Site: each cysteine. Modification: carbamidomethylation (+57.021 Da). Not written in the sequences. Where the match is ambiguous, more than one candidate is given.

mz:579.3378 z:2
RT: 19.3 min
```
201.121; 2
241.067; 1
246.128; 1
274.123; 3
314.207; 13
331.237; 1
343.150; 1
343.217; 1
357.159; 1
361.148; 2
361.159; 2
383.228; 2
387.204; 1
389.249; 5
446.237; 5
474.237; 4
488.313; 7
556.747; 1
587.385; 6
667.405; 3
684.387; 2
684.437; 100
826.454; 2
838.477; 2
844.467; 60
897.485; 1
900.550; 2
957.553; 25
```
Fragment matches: y3 +LTR 389.249, y4 +V 488.313, y5 +V 587.385, y6 +P 684.437, y7 +C 844.467, y8 +I 957.553, b2 +SL 201.121, b3 +I 314.207, b4 +C 474.237, y6-17 667.405, y7-18 826.454, int(IC-28) 246.128, int(IC) 274.123, int(CPV) 357.159, int(LIC) 387.204
Interpretation: SLICPVVLTR (prob. 99%)
PTMs: only the fixed ones; Molecular formula: C51H92N14O14S; Mass error: -2.4 ppm; Matched intensity: 91%; Source protein: MotA/TolQ/ExbB proton channel (Amuc_1865, B2UN68)

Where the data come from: Organism of origin: Akkermansia muciniphila ATCC BAA-835. The sample: strain: ATCC BAA-835; treatment: monoculture; medium: BHI base medium; material: cell pellet; time: 24 h. Peptides were produced with trypsin as the protease. MS instrument: timsTOF Pro.